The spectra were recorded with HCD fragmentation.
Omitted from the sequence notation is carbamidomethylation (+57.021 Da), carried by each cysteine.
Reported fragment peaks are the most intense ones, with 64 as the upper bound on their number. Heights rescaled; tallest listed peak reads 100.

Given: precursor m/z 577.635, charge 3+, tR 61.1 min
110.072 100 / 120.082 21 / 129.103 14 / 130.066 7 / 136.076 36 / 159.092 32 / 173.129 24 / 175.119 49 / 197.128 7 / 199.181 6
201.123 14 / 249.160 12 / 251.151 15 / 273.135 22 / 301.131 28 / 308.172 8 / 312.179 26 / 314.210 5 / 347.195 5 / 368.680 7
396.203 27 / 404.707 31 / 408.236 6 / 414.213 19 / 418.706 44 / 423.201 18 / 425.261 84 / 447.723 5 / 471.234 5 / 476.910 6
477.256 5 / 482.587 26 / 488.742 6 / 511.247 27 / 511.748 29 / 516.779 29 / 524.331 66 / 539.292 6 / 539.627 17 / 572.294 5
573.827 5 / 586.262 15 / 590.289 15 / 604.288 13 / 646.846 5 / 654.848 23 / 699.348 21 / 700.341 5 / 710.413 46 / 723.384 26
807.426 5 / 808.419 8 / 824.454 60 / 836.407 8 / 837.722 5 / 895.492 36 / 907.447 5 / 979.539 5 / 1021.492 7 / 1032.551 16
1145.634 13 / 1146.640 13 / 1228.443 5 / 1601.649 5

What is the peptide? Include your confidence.
- DGIHYLHANWVLHR [almost certain]

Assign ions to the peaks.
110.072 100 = immonium H / 120.082 21 = unassigned / 129.103 14 = unassigned / 130.066 7 = unassigned / 136.076 36 = immonium Y / 159.092 32 = immonium W / 173.129 24 = unassigned / 175.119 49 = y1 / 197.128 7 = unassigned / 199.181 6 = unassigned
201.123 14 = unassigned / 249.160 12 = unassigned / 251.151 15 = internal-IH / 273.135 22 = internal-HY-CO / 301.131 28 = internal-HY / 308.172 8 = internal-GIH / 312.179 26 = y2 / 314.210 5 = unassigned / 347.195 5 = y5-NH3^2 / 368.680 7 = unassigned
396.203 27 = unassigned / 404.707 31 = unassigned / 408.236 6 = y3-NH3 / 414.213 19 = internal-IHY / 418.706 44 = b7^2 / 423.201 18 = b4 / 425.261 84 = y3 / 447.723 5 = unassigned / 471.234 5 = internal-GIHY / 476.910 6 = unassigned
477.256 5 = unassigned / 482.587 26 = unassigned / 488.742 6 = unassigned / 511.247 27 = b9^2 / 511.748 29 = b9^2 isotope / 516.779 29 = y8^2 / 524.331 66 = y4 / 539.292 6 = y13^3 / 539.627 17 = unassigned / 572.294 5 = unassigned
573.827 5 = unassigned / 586.262 15 = b5 / 590.289 15 = unassigned / 604.288 13 = b10^2 / 646.846 5 = unassigned / 654.848 23 = y10^2 / 699.348 21 = b6 / 700.341 5 = unassigned / 710.413 46 = y5 / 723.384 26 = y11^2
807.426 5 = y6-NH3 / 808.419 8 = unassigned / 824.454 60 = y6 / 836.407 8 = b7 / 837.722 5 = unassigned / 895.492 36 = y7 / 907.447 5 = b8 / 979.539 5 = unassigned / 1021.492 7 = b9 / 1032.551 16 = y8
1145.634 13 = y9 / 1146.640 13 = y9 isotope / 1228.443 5 = unassigned / 1601.649 5 = unassigned